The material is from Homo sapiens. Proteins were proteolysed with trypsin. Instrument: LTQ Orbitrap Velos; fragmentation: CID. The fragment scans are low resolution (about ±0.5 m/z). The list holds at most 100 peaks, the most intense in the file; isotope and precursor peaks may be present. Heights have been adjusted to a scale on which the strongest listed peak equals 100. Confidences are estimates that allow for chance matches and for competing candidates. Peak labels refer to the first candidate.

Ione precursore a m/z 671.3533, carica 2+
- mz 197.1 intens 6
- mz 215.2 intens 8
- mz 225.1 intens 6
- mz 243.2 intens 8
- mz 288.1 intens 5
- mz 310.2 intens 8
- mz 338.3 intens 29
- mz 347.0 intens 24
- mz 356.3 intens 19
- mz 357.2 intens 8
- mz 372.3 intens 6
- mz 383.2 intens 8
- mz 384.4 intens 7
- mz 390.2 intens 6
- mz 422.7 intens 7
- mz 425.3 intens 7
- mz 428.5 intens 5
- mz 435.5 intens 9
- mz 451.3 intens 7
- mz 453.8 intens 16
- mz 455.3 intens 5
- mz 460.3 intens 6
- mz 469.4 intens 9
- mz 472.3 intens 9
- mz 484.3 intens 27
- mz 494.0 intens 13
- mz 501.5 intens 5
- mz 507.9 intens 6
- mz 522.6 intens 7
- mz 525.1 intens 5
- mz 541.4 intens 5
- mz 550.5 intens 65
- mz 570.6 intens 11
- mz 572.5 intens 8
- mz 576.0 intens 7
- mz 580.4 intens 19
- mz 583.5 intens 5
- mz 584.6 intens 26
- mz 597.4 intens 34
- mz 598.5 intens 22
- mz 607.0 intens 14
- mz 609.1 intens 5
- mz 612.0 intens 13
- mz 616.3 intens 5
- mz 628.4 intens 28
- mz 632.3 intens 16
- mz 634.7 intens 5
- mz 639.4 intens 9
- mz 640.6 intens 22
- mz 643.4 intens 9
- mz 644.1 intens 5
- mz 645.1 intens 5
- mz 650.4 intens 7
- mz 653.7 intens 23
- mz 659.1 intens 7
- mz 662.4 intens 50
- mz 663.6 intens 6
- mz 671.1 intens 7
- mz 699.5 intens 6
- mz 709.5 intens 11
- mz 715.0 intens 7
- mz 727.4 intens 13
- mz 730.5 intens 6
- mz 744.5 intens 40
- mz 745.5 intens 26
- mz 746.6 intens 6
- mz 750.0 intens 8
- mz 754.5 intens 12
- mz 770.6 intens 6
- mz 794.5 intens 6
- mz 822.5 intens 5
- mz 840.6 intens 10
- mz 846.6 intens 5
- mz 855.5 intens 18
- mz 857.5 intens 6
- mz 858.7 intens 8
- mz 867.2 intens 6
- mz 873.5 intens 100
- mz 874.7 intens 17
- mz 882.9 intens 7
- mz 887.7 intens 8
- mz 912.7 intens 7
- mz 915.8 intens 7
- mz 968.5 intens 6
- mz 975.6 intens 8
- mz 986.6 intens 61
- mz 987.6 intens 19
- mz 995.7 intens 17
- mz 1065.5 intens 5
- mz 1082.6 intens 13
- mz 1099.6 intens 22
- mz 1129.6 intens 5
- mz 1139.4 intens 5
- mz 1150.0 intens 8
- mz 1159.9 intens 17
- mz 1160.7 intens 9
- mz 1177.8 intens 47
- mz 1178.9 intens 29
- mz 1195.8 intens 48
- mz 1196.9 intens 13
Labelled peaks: {"873.5": "y7", "550.5": "y9(2+)", "986.6": "y8", "662.4": "p-H2O(2+)", "1195.8": "b10", "1177.8": "b10-H2O", "744.5": "y6", "597.4": "y5", "1178.9": "b10-H2O M+1", "338.3": "b3-H2O", "484.3": "y4", "1099.6": "y9", "987.6": "y8 M+1", "356.3": "b3", "580.4": "b5-H2O or y5-NH3", "855.5": "y7-H2O", "995.7": "b8", "874.7": "y7 M+1", "607.0": "y10(2+)", "1196.9": "b10 M+1", "727.4": "b6-H2O or y6-NH3", "1082.6": "b9", "494.0": "y8(2+)", "840.6": "b7-H2O", "469.4": "b4", "215.2": "a2", "243.2": "b2", "858.7": "b7", "451.3": "b4-H2O", "968.5": "y8-H2O"}
Candidates, best first:
  EILLEM[Oxidation]IHSIQ - 99%
Modified residues: oxidation on M6 | Elemental formula: C59H100N14O19S | Bond coverage: 10 of 10 | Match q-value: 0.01 | Taxon: Homo sapiens | Precursor neutral mass: 1340.692 Da